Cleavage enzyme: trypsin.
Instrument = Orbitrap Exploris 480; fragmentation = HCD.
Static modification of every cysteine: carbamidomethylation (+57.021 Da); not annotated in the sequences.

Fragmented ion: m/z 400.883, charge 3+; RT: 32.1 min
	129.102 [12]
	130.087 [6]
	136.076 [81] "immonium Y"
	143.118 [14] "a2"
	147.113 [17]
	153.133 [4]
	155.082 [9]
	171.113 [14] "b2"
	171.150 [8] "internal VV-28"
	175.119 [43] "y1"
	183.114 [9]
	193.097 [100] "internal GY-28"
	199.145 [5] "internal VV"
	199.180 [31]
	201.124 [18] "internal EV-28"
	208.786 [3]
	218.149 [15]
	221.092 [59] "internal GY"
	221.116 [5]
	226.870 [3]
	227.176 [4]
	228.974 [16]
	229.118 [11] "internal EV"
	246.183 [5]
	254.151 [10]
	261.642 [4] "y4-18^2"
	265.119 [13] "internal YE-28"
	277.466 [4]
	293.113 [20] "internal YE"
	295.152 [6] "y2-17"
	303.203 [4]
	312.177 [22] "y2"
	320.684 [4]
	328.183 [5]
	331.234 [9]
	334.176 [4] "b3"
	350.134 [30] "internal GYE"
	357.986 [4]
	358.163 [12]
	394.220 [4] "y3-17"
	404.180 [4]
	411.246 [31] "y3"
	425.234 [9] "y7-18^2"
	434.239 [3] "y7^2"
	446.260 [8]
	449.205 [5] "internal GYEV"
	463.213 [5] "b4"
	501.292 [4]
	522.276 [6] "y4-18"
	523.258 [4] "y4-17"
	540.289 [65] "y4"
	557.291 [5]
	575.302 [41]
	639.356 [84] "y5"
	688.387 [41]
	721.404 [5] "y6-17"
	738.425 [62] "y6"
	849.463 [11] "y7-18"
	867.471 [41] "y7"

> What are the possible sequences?
IGYEVVEVHR
Estimated confidence: firm
Other candidates: none found

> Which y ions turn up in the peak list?
y1, y2, y3, y4, y5, y6 and y7.

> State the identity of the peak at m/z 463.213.
Assignment for m/z 463.213: b4, i.e. the first 4 residues (IGYE), charge 1+.

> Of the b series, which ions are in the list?
b2, b3 and b4.

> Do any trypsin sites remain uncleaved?
Zero missed sites.